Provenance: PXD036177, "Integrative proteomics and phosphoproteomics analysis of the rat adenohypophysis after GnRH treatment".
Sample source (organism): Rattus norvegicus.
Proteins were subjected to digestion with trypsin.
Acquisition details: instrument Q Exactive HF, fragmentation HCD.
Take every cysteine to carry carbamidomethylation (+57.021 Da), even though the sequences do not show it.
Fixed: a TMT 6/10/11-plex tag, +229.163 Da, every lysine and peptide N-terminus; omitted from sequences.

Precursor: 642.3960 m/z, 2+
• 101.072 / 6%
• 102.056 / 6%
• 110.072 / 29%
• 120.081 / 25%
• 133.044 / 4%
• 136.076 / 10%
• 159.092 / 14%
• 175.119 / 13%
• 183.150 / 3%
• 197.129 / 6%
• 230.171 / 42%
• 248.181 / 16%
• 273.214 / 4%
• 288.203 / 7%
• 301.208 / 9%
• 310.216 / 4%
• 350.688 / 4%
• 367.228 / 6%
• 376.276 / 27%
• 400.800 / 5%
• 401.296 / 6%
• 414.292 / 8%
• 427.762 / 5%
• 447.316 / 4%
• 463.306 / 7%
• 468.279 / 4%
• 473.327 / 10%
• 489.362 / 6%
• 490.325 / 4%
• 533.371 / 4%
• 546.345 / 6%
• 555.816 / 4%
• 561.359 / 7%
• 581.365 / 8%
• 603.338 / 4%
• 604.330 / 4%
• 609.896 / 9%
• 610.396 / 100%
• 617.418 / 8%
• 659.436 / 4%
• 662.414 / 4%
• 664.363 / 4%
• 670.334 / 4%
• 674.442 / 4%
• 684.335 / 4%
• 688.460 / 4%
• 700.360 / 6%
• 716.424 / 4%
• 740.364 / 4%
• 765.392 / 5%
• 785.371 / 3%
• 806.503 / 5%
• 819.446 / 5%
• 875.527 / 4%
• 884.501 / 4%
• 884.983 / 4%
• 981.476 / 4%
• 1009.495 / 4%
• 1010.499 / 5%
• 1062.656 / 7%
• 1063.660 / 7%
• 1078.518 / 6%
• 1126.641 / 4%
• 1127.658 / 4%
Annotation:
120.081: immonium F
230.171: whole tag
273.214: a1
301.208: b1
376.276: y1
414.292: b2
463.306: y2
533.371: a3
546.345: y3-CH4SO
561.359: b3
610.396: p-CH4SO++
674.442: b4
Top candidate: ALFLM(ox)SK
Match probability: 99%
Other possibilities: none in contention
Molecular formula: C54[13C]8H104N10[15N]2O14S
Calculated mass: 1282.7725 Da
Precursor mass error: +3.9 ppm
Bond coverage: 6 of 6
Protein: Mitogen-activated protein kinase kinase kinase kinase (Map4k5, A0A8I6AJ75)
Organism: Rattus norvegicus
Measured neutral mass: 1282.777 Da